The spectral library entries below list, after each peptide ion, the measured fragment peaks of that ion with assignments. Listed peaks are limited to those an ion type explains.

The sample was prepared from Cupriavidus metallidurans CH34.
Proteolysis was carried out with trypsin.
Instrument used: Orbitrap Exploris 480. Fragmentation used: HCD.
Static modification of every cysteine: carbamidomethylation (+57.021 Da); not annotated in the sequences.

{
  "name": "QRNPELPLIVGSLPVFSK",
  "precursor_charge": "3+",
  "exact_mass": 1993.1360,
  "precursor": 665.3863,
  "MZ": [157.097,169.134,173.129,183.149,185.165,197.128,201.123,207.112,211.144,213.160,226.119,234.145,235.108,244.130,313.155,324.227,344.197,369.699,381.212,399.207,409.713,418.225,431.228,474.768,531.304,559.326,577.335,597.312,625.305,690.414,710.396,720.387,738.389,777.450,816.466,834.473,920.535,930.517,933.540,948.524,1033.620,1046.621,1061.599],
  "relInt": [70,165,117,433,95,324,112,999,415,90,103,139,484,85,137,139,125,200,305,66,80,765,59,193,58,59,882,62,480,89,176,60,843,149,57,738,279,54,456,799,181,127,224],
  "assignment": ["int. VG","int. PV-CO","int. SL-CO","int. LP-CO","int. IV-CO","int. PV","int. SL","int. FS-CO","int. LP","int. IV","int. VGS-H2O","y(2)","int. FS","int. VGS","b(5)^2","int. LPL","int. PVF","b(6)^2","y(3)","b(3)","b(7)-NH3^2","b(7)^2","int. PVFS","b(8)^2","b(9)^2","y(5)-H2O","y(5)","a(5)","b(5)","y(6)","a(6)","b(6)-H2O","b(6)","y(7)","y(8)-H2O","y(8)","a(8)","b(8)-H2O","y(9)","b(8)","a(9)","y(10)","b(9)"]
}
Certainty: secure

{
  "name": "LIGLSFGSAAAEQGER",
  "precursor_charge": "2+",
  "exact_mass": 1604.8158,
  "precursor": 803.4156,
  "MZ": [175.119,199.181,227.175,284.197,760.360,918.420,975.447,1122.515,1209.544,1379.649],
  "relInt": [767,897,429,594,306,262,999,638,968,629],
  "assignment": ["y(1)","a(2)","b(2)","b(3)","y(7)","y(9)","y(10)","y(11)","y(12)","y(14)"]
}
Certainty: secure